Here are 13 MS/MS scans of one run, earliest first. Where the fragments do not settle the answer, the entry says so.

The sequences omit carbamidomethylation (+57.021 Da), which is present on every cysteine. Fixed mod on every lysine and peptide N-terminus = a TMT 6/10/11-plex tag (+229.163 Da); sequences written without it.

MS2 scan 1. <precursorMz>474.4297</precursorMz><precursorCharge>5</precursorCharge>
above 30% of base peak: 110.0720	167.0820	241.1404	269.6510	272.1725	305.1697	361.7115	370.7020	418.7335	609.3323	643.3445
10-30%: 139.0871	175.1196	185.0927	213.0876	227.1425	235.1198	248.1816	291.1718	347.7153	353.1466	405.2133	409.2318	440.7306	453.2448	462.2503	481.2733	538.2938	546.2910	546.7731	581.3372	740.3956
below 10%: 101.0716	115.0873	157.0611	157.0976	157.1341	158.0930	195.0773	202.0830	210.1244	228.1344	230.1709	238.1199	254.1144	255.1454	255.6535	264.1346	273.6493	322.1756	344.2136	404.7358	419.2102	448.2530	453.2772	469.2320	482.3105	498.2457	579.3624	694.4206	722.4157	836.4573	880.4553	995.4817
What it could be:
  GGHGAINSPSAPDAS[Phospho]PPHHPR (almost certain, 99%)
PTMs: phosphorylation on S15 | Molecular formula: C95[13C]4H152N32[15N]O33P | Calculated monoisotopic mass: 2367.1072 Da
Fragment ions: y1 = 175.1196; y2 = 272.1725; y3 = 409.2318; y4 = 546.2910; y4++ = 273.6493; y5 = 643.3445; y5++ = 322.1756; y6 = 740.3956; y6++ = 370.7020; b2 = 344.2136; b3 = 481.2733; b3++ = 241.1404; b4 = 538.2938; b4++ = 269.6510; b5 = 609.3323; b5++ = 305.1697; b6 = 722.4157; b6++ = 361.7115; b7 = 836.4573; b7++ = 418.7335; b8++ = 462.2503; y1-NH3 = 158.0930; y2-NH3 = 255.1454; y7-H3PO4++ = 405.2133; y8-H3PO4 = 880.4553; y8-H3PO4++ = 440.7306; y9-H3PO4 = 995.4817; y9-H3PO4++ = 498.2457; y10-H3PO4++ = 546.7731; b8-H2O++ = 453.2448; a3 = 453.2772; a5 = 581.3372; a6 = 694.4206; SP-CO internal = 157.0976; SP-H2O internal = 167.0820; SP internal = 185.0927; NS internal = 202.0830; PD internal = 213.0876; IN internal = 228.1344; PH internal = 235.1198; PPHH internal = 469.2320; imm(H) = 110.0720; intact tag = 230.1709

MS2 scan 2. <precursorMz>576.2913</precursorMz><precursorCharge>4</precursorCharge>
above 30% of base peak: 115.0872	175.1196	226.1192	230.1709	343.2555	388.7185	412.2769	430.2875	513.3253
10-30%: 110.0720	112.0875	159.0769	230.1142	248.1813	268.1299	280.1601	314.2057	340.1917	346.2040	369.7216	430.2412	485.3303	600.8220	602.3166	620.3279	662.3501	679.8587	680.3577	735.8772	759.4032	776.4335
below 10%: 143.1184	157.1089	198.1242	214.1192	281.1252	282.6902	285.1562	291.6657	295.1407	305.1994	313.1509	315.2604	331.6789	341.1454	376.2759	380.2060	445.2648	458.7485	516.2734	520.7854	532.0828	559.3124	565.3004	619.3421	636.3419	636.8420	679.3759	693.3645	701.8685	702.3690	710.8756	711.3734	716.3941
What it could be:
  LSM[Oxidation]PQSAAVNTT[Phospho]PPHNRR (more likely than not, 75%)
  LS[Phospho]M[Oxidation]PQSAAVNTTPPHNRR (less likely, 15%)
  LSM[Oxidation]PQS[Phospho]AAVNTTPPHNRR (less likely, 5%)
Fragment ions (first sequence): y1 = 175.1196; y3 = 445.2648; y4++ = 291.6657; y5 = 679.3759; y5++ = 340.1917; y6 = 776.4335; y6++ = 388.7185; b1 = 343.2555; b2 = 430.2875; y1-H2O = 157.1089; y4-NH3 = 565.3004; y5-NH3 = 662.3501; y5-NH3++ = 331.6789; y6-NH3 = 759.4032; y6-NH3++ = 380.2060; y7-H3PO4++ = 430.2412; y13-H3PO4++ = 701.8685; b2-H2O = 412.2769; b3-CH4SO = 513.3253; b3-H2O = 559.3124; a1 = 315.2604; SA internal = 159.0769; PQ-CO internal = 198.1242; VN internal = 214.1192; PQ internal = 226.1192; SAA internal = 230.1142; AVN internal = 285.1562; PQS-H2O internal = 295.1407; PQS internal = 313.1509; PPHNR internal = 602.3166; imm(H) = 110.0720; imm(R-NH3) = 112.0875; intact tag = 230.1709

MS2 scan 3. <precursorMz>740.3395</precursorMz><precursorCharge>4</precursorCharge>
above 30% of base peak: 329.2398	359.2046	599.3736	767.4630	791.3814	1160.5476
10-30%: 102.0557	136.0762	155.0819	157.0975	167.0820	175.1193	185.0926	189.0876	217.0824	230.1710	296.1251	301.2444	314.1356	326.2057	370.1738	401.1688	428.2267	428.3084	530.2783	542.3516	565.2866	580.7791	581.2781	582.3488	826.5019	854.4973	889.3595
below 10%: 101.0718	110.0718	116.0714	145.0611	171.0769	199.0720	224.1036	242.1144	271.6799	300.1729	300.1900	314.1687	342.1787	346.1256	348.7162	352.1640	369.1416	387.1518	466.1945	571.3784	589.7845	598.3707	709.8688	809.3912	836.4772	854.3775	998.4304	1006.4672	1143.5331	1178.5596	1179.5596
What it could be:
  VVNGPASPSESTSEEPGSQPEHS[Phospho]PSR (almost certain, 99%)
PTMs: phosphorylation on S23 | Molecular formula: C116[13C]4H190N34[15N]O50P | Calculated monoisotopic mass: 2957.3243 Da | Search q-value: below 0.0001
Fragment ions: y1 = 175.1193; y3 = 359.2046; y7 = 889.3595; b1 = 329.2398; b2 = 428.3084; b3 = 542.3516; b4 = 599.3736; b6 = 767.4630; b7 = 854.4973; y3-NH3 = 342.1787; y4-H3PO4 = 428.2267; y5-H3PO4 = 565.2866; y7-H3PO4 = 791.3814; y9-H3PO4 = 1006.4672; y11-H3PO4 = 1160.5476; y11-H3PO4++ = 580.7791; b4-NH3 = 582.3488; a1 = 301.2444; a4 = 571.3784; a7 = 826.5019; GS internal = 145.0611; GP internal = 155.0819; SP-CO internal = 157.0975; SP-H2O internal = 167.0820; ST-H2O internal = 171.0769; SP internal = 185.0926; ST internal = 189.0876; SE-H2O internal = 199.0720; SE internal = 217.0824; PGS-H2O internal = 224.1036; PGS internal = 242.1144; PSE-H2O internal = 296.1251; PSE internal = 314.1356; SEE internal = 346.1256; PGSQ internal = 370.1738; SPSE internal = 401.1688; imm(Q) = 101.0718; imm(E) = 102.0557; imm(H) = 110.0718; intact tag = 230.1710; y11-H3PO4++ M+1 = 581.2781

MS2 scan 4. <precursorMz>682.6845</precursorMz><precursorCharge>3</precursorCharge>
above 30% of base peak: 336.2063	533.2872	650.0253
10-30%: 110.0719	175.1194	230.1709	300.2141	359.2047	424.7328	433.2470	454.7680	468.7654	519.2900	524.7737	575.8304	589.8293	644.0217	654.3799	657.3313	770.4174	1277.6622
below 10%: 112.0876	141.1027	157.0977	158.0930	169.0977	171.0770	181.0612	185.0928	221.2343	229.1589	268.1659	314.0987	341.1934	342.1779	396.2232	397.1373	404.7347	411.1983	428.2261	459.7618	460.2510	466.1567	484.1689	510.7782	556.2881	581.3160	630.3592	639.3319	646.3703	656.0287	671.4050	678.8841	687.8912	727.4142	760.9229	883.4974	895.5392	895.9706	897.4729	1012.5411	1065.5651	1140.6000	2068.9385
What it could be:
  ARVDHGAEIITQS[Phospho]PSR (almost certain, 98%)
PTMs: phosphorylation on S13 | Molecular formula: C80[13C]4H142N26[15N]O30P | Calculated monoisotopic mass: 2045.0258 Da | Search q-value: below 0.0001
Fragment ions: y1 = 175.1194; y3 = 359.2047; b2++ = 229.1589; b4 = 671.4050; b4++ = 336.2063; b5++ = 404.7347; b6++ = 433.2470; b7++ = 468.7654; b8 = 1065.5651; b8++ = 533.2872; b9++ = 589.8293; b10++ = 646.3703; b12++ = 760.9229; y1-NH3 = 158.0930; y3-H2O = 341.1934; y3-NH3 = 342.1779; y4-H3PO4 = 428.2261; y5-H3PO4 = 556.2881; y6-H3PO4 = 657.3313; y7-H3PO4 = 770.4174; y8-H3PO4 = 883.4974; y9-H3PO4 = 1012.5411; y11-H3PO4 = 1140.6000; y12-H3PO4 = 1277.6622; y12-H3PO4++ = 639.3319; b4-NH3 = 654.3799; b5-NH3++ = 396.2232; b6-NH3++ = 424.7328; b7-H2O++ = 459.7618; b7-NH3++ = 460.2510; b8-NH3++ = 524.7737; b9-NH3++ = 581.3160; b11-H2O++ = 687.8912; parent-H3PO4+++ = 650.0253; PS-CO internal = 157.0977; PS internal = 185.0928; imm(H) = 110.0719; imm(R-NH3) = 112.0876; intact tag = 230.1709

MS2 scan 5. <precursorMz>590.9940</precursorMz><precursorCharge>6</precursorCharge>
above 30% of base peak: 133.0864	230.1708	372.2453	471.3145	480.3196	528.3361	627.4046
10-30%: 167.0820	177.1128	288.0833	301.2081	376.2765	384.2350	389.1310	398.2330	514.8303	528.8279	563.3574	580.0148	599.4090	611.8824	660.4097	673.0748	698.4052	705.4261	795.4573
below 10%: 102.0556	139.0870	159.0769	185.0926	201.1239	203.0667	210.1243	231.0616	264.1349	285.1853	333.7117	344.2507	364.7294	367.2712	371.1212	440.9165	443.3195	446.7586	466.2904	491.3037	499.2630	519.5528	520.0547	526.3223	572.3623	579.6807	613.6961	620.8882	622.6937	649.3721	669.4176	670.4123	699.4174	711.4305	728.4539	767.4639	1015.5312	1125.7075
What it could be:
  AAVGVTGNDITTPPNKEPPPS[Phospho]PEKK (highly likely, 90%)
PTMs: phosphorylation on S21 | Molecular formula: C143[13C]16H263N34[15N]4O49P | Calculated monoisotopic mass: 3539.9412 Da
Fragment ions: y1 = 376.2765; y2++ = 367.2712; y4++ = 480.3196; y7+++ = 440.9165; b1 = 301.2081; b2 = 372.2453; b3 = 471.3145; b4 = 528.3361; b5 = 627.4046; b6 = 728.4539; y5-H3PO4++ = 514.8303; y6-H3PO4 = 1125.7075; y6-H3PO4++ = 563.3574; y7-H3PO4++ = 611.8824; y8-H3PO4++ = 660.4097; b7-H2O = 767.4639; a2 = 344.2507; a3 = 443.3195; a5 = 599.4090; TG internal = 159.0769; VT internal = 201.1239; PNKE internal = 698.4052; PPNKE internal = 795.4573; imm(E) = 102.0556; intact tag = 230.1708

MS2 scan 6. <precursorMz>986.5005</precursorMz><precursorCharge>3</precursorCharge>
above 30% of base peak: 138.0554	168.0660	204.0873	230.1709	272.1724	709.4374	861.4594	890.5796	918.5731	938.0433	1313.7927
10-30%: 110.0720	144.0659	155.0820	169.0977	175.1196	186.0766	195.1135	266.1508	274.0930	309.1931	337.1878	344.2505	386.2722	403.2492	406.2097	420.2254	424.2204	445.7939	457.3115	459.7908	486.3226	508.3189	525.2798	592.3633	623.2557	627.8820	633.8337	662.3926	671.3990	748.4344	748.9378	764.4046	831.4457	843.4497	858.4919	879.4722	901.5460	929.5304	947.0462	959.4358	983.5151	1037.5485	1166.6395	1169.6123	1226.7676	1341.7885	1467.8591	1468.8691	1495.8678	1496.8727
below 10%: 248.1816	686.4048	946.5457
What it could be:
  RAPPGPLPPAASPGPPAAS[Phospho]PPAAPSS[Phospho]PR (highly likely, 90%)
  RAPPGPLPPAASPGPPAAS[Phospho]PPAAPS[Phospho]SPR (less likely, 5%)
PTMs: phosphorylation on S19 and phosphorylation on S26 | Molecular formula: C123[13C]4H204N35[15N]O41P2 | Calculated monoisotopic mass: 2956.4564 Da
Fragment ions (first sequence): y1 = 175.1196; y2 = 272.1724; y5 = 623.2557; y9 = 959.4358; b1 = 386.2722; b2 = 457.3115; b6++ = 403.2492; b7 = 918.5731; b7++ = 459.7908; b8++ = 508.3189; b10++ = 592.3633; b11++ = 627.8820; b12 = 1341.7885; b12++ = 671.3990; b14 = 1495.8678; b14++ = 748.4344; y5-H3PO4 = 525.2798; y8-H3PO4 = 764.4046; y9-H3PO4 = 861.4594; b7-NH3 = 901.5460; b12-H2O++ = 662.3926; a7 = 890.5796; a12 = 1313.7927; a14 = 1467.8591; APP internal = 266.1508; PPAA internal = 337.1878; PGPPA internal = 420.2254; PPAAS internal = 424.2204; intact tag = 230.1709; b14++ M+1 = 748.9378; a14 M+1 = 1468.8691; b14 M+1 = 1496.8727

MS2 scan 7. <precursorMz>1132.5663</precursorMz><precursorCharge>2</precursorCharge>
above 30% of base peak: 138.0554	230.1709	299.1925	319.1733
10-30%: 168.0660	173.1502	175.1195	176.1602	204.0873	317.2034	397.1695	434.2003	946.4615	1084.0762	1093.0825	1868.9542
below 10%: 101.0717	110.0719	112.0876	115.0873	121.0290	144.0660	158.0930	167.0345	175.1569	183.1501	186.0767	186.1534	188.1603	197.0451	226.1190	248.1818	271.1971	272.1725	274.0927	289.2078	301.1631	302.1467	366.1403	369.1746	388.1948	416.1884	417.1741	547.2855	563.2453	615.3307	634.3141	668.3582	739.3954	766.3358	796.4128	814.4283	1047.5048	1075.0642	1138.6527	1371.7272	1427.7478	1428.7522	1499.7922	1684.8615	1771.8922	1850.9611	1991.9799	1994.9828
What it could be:
  S[Phospho]PSGGAAGPLLTPSQSLDGSR (almost certain, 99%)
PTMs: phosphorylation on S1 | Molecular formula: C89[13C]4H156N26[15N]O36P | Calculated monoisotopic mass: 2263.1048 Da | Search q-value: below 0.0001
Fragment ions: y1 = 175.1195; y3 = 319.1733; y4 = 434.2003; y5 = 547.2855; y6 = 634.3141; y9 = 946.4615; y10 = 1047.5048; y14 = 1427.7478; b1 = 397.1695; b6 = 766.3358; y1-NH3 = 158.0930; y3-H2O = 301.1631; y3-NH3 = 302.1467; y4-H2O = 416.1884; y4-NH3 = 417.1741; b3-H2O = 563.2453; b6-H3PO4 = 668.3582; b7-H3PO4 = 739.3954; b8-H3PO4 = 796.4128; a1 = 369.1746; AGP internal = 226.1190; imm(Q) = 101.0717; imm(R-NH3) = 112.0876; intact tag = 230.1709; y14 M+1 = 1428.7522

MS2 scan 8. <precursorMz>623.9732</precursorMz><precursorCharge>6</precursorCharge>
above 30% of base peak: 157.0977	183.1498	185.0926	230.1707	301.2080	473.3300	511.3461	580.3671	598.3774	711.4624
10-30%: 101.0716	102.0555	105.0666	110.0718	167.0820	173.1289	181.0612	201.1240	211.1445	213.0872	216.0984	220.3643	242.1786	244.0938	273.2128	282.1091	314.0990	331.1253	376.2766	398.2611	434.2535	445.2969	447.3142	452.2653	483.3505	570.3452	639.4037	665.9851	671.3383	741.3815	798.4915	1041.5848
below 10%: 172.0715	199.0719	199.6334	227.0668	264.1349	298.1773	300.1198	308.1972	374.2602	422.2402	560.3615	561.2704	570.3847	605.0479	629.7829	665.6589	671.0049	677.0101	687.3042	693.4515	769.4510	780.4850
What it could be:
  APISLSQDPS[Phospho]PPLNGSTTSCGPDRRT[Phospho]PSPK (less likely, 15%)
  APISLSQDPS[Phospho]PPLNGS[Phospho]TTSCGPDRRTPSPK (less likely, 10%)
  APISLSQDPS[Phospho]PPLNGSTTSCGPDRRTPS[Phospho]PK (less likely, 10%)
  APISLSQDPSPPLNGSTTSCGPDRRT[Phospho]PS[Phospho]PK (less likely, 10%)
  anything else (about even, 55%)
Fragment ions (first sequence): y1 = 376.2766; y2 = 473.3300; y3 = 560.3615; b1 = 301.2080; b2 = 398.2611; b3 = 511.3461; b4 = 598.3774; b5 = 711.4624; b6 = 798.4915; b8 = 1041.5848; y4-H2O = 639.4037; b4-H2O = 580.3671; b5-H2O = 693.4515; b6-H2O = 780.4850; a1 = 273.2128; a3 = 483.3505; a4 = 570.3847; PS-CO internal = 157.0977; PS-H2O internal = 167.0820; NG internal = 172.0715; IS-CO internal = 173.1289; PI-CO internal = 183.1498; PS internal = 185.0926; IS internal = 201.1240; PI internal = 211.1445; DP internal = 213.0872; SQ internal = 216.0984; QD internal = 244.0938; PIS internal = 298.1773; PPL internal = 308.1972; SQD internal = 331.1253; PPLN internal = 422.2402; imm(Q) = 101.0716; intact tag = 230.1707

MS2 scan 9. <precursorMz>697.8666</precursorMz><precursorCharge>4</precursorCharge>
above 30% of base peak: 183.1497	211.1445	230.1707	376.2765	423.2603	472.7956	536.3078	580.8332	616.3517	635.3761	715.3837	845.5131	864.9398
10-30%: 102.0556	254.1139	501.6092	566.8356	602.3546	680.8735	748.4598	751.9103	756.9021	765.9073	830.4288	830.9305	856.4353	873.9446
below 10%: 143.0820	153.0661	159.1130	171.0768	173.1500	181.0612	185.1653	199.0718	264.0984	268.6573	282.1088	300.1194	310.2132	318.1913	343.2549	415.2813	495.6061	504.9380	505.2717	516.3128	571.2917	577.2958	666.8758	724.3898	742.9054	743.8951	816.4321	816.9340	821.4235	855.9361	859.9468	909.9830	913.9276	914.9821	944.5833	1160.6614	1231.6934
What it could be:
  LKEDSEAESTES[Phospho]VPLVCK (highly likely, 95%)
PTMs: phosphorylation on S12 | Molecular formula: C108[13C]12H202N24[15N]3O43PS | Calculated monoisotopic mass: 2787.4222 Da
Fragment ions: y1 = 376.2765; y2 = 536.3078; y2++ = 268.6573; y3 = 635.3761; y3++ = 318.1913; y4 = 748.4598; y5 = 845.5131; y5++ = 423.2603; b1 = 343.2549; b3++ = 415.2813; b4 = 944.5833; b4++ = 472.7956; b5++ = 516.3128; b6 = 1160.6614; b6++ = 580.8332; b7 = 1231.6934; b7++ = 616.3517; b8++ = 680.8735; b9++ = 724.3898; b9-H2O++ = 715.3837; b10-H2O++ = 765.9073; b11-H2O++ = 830.4288; b12-H3PO4++ = 873.9446; b12-H2O++ = 913.9276; PL-CO internal = 183.1497; PL internal = 211.1445; VPL internal = 310.2132; imm(E) = 102.0556; intact tag = 230.1707; b11-H2O++ M+1 = 830.9305

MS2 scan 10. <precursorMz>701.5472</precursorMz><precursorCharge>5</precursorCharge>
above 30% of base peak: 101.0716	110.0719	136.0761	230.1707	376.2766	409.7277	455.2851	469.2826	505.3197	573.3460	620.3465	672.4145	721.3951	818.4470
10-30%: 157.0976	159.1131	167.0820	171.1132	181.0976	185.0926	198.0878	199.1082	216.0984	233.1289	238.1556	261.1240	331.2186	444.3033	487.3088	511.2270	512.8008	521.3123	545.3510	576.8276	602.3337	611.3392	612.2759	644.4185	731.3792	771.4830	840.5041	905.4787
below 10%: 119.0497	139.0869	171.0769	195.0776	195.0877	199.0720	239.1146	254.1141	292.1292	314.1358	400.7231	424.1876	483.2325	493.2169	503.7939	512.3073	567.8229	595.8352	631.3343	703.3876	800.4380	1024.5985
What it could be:
  TLEVVS[Phospho]PSQSVTGSAGHTPYYQSPTDEK (highly likely, 90%)
PTMs: phosphorylation on S6 | Molecular formula: C144[13C]8H238N35[15N]2O55P | Calculated monoisotopic mass: 3502.6911 Da | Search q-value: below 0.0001
Fragment ions: y1 = 376.2766; y2 = 505.3197; y3 = 620.3465; y4 = 721.3951; y5 = 818.4470; y5++ = 409.7277; y6 = 905.4787; b1 = 331.2186; b2 = 444.3033; b3 = 573.3460; b4 = 672.4145; b5 = 771.4830; y2-H2O = 487.3088; y3-H2O = 602.3337; y4-H2O = 703.3876; y5-H2O = 800.4380; y5-H2O++ = 400.7231; b6-H3PO4 = 840.5041; b8-H3PO4 = 1024.5985; a3 = 545.3510; a4 = 644.4185; PS-CO internal = 157.0976; PS-H2O internal = 167.0820; TP-CO internal = 171.1132; TP-H2O internal = 181.0976; PS internal = 185.0926; GH internal = 195.0877; SQ-H2O internal = 198.0878; TP internal = 199.1082; SQ internal = 216.0984; PY-CO internal = 233.1289; HT internal = 239.1146; PY internal = 261.1240; YQ internal = 292.1292; PTD internal = 314.1358; PYY internal = 424.1876; imm(Q) = 101.0716; imm(H) = 110.0719; imm(Y) = 136.0761; intact tag = 230.1707

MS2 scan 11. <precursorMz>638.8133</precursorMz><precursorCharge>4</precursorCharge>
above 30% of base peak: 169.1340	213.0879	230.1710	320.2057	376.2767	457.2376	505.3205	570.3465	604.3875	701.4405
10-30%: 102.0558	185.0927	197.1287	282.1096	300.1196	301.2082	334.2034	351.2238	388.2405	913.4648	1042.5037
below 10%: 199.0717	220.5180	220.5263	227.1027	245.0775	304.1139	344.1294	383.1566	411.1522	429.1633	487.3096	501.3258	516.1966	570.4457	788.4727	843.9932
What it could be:
  ASLS[Phospho]PMDEPVPDSESPVEK (almost certain, 99%)
PTMs: phosphorylation on S4 | Molecular formula: C101[13C]8H177N22[15N]2O41PS | Calculated monoisotopic mass: 2551.2170 Da | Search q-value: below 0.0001
Fragment ions: y1 = 376.2767; y2 = 505.3205; y3 = 604.3875; y4 = 701.4405; y4++ = 351.2238; y5 = 788.4727; b1 = 301.2082; b2 = 388.2405; b3 = 501.3258; y2-H2O = 487.3096; b4-H3PO4 = 570.3465; b7-H3PO4 = 913.4648; b8-H3PO4 = 1042.5037; PV-CO internal = 169.1340; SP internal = 185.0927; PV internal = 197.1287; PD internal = 213.0879; EP internal = 227.1027; DE internal = 245.0775; PDS-H2O internal = 282.1096; PDS internal = 300.1196; SES internal = 304.1139; PMD internal = 344.1294; PDSE internal = 429.1633; PDSES internal = 516.1966; imm(E) = 102.0558; intact tag = 230.1710

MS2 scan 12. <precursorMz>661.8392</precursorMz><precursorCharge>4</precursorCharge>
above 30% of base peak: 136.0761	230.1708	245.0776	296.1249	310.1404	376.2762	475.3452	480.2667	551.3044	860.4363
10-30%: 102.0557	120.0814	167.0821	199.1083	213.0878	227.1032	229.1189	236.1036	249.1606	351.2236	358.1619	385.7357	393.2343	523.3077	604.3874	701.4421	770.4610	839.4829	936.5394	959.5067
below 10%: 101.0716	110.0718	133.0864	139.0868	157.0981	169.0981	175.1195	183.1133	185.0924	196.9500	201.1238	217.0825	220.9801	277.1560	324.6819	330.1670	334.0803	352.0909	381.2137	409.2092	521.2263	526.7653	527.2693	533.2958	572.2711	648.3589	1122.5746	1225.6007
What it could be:
  YSAPPDVYLDEIPSS[Phospho]PEVK (almost certain, 98%)
PTMs: phosphorylation on S15 | Molecular formula: C112[13C]8H185N22[15N]2O40P | Calculated monoisotopic mass: 2643.3127 Da
Fragment ions: y1 = 376.2762; y2 = 475.3452; y3 = 604.3874; y4 = 701.4421; y4++ = 351.2236; y7++ = 526.7653; b1 = 393.2343; b2 = 480.2667; b3 = 551.3044; b4 = 648.3589; b6 = 860.4363; b7 = 959.5067; b8 = 1122.5746; y5-H3PO4 = 770.4610; y5-H3PO4++ = 385.7357; b3-H2O = 533.2958; a3 = 523.3077; PS-CO internal = 157.0981; PS-H2O internal = 167.0821; AP internal = 169.0981; PS internal = 185.0924; PE-CO internal = 199.1083; LD-CO internal = 201.1238; PD internal = 213.0878; DE-CO internal = 217.0825; PE internal = 227.1032; LD internal = 229.1189; DE internal = 245.0776; YL-CO internal = 249.1606; YL internal = 277.1560; PPD internal = 310.1404; PSS[Phospho]-H2O internal = 334.0803; PSS[Phospho] internal = 352.0909; LDE internal = 358.1619; PPDV internal = 409.2092; YLDE internal = 521.2263; PPDVY internal = 572.2711; imm(E) = 102.0557; imm(Y) = 136.0761; intact tag = 230.1708; y7++ M+1 = 527.2693

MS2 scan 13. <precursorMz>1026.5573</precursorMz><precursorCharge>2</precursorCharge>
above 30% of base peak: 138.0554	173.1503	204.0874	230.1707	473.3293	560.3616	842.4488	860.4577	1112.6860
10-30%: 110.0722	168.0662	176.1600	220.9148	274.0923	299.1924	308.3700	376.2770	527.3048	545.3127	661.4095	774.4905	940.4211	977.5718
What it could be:
  S[Phospho]LDSLDPAGLLTSPK (more likely than not, 80%)
  SLDS[Phospho]LDPAGLLTSPK (less likely, 15%)
Fragment ions (first sequence): y1 = 376.2770; y2 = 473.3293; y3 = 560.3616; y4 = 661.4095; y5 = 774.4905; y9 = 1112.6860; b6 = 940.4211; b3-H3PO4 = 527.3048; b6-H3PO4 = 842.4488; parent-H3PO4++ = 977.5718; intact tag = 230.1707

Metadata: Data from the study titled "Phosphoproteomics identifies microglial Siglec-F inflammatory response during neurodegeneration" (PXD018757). This one is from Mus musculus. Conditions of this sample: method: TMT labelled, phosphopeptide enrichment, LC-MS/MS. The protease used was trypsin. The peptide ions were fragmented by HCD.